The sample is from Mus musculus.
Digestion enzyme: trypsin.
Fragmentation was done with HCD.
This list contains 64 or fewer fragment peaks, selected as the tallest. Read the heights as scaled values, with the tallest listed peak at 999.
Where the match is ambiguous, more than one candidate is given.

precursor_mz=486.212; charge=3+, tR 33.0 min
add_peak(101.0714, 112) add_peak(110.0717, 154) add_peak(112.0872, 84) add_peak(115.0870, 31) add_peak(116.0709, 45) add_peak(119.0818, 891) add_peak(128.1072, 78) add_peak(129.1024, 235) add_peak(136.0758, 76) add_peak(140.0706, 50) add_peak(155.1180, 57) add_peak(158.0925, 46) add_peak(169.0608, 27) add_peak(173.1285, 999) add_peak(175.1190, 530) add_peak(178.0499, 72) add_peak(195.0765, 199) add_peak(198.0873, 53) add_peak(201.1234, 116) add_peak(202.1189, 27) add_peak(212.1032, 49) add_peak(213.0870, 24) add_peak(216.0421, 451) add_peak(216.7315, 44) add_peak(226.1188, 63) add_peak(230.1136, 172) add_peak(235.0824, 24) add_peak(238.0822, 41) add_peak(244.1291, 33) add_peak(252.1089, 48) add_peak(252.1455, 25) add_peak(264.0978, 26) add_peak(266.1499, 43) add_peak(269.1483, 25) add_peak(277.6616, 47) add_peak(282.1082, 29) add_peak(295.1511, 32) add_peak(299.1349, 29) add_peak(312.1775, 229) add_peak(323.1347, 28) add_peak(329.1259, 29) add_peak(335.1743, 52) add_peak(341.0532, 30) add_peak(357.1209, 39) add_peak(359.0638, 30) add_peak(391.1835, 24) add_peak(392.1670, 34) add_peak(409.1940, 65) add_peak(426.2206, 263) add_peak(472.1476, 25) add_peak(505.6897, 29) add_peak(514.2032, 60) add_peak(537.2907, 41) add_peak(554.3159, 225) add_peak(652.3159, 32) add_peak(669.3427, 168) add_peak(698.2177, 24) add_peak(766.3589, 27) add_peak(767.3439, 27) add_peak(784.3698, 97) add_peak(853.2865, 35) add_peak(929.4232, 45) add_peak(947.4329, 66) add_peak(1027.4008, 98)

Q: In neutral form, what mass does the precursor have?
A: The m/z less the proton mass (1.00728), all multiplied by 3, is 1455.614 Da.

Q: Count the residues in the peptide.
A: It has 11 residues.

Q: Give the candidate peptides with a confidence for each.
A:
  TQSIY[Phospho]DDKNHR 85%
  TQS[Phospho]IYDDKNHR 15%

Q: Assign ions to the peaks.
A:
  175.1190 y(1)
  216.0421 Imm-Y(ph)
  426.2206 y(3)
  312.1775 y(2)
  554.3159 y(4)
  230.1136 b(2)
  669.3427 y(5)
  110.0717 Imm-H
  101.0714 Imm-Q
  1027.4008 y(7)
  784.3698 y(6)
  112.0872 Imm-R-NH3
  136.0758 Imm-Y
  409.1940 y(3)-NH3
  514.2032 y(7)^2+
  335.1743 y(5)^2+
  212.1032 b(2)-H2O
  277.6616 y(4)^2+
  158.0925 y(1)-NH3
  537.2907 y(4)-NH3
  652.3159 y(5)-NH3
  295.1511 y(2)-NH3
  299.1349 b(3)-H2O
  505.6897 y(7)-NH3^2+
  766.3589 y(6)-H2O
  767.3439 y(6)-NH3
  202.1189 a(2)
  472.1476 internal IY[Phospho]D
  269.1483 y(4)-NH3^2+
  213.0870 b(2)-NH3

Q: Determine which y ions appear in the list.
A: y1, y2, y3, y4, y5, y6 and y7.

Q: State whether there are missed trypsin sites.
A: 1, C-terminal to K8.

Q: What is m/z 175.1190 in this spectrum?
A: m/z 175.1190: y(1), the last residue (R), charge 1+.

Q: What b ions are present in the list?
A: b2.